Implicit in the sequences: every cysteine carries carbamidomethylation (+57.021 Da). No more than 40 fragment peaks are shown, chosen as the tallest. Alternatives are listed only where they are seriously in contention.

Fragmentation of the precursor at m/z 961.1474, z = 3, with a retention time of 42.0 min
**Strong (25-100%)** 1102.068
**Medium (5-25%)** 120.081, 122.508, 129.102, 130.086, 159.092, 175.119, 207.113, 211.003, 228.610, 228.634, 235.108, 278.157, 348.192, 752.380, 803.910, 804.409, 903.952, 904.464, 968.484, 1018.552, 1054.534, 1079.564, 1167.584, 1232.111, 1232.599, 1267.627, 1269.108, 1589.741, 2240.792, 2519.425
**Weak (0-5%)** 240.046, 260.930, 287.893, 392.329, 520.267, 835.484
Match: SFIAEMPAVETVPSPFVGRDEAAFASR [90%]
PTMs: none | Intensity explained: 62% | Backbone bonds with an ion: 9 of 26 | Source protein: FHF complex subunit HOOK-interacting protein 1A (FHIP1A, Q05DH4)
Annotation:
175.119: y(1)
803.910: y(15)^2
903.952: y(17)^2
968.484: y(18)^2
1102.068: y(21)^2
1167.584: y(22)^2
1232.111: y(23)^2
1267.627: y(24)^2
235.108: b(2)
348.192: b(3)
207.113: a(2)
120.081: immonium F
804.409: y(15)^2+i

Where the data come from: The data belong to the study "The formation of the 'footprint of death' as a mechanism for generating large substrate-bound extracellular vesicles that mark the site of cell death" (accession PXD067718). The sample was taken from Homo sapiens. The sample: strain: A431; treatment: BH3-mimetic cocktail (ABT-737 plus S63845); dose: 2.5 µM ABT-737, 0.5 µM S63845. The digestion used trypsin. Run on Orbitrap Eclipse, fragmented with HCD.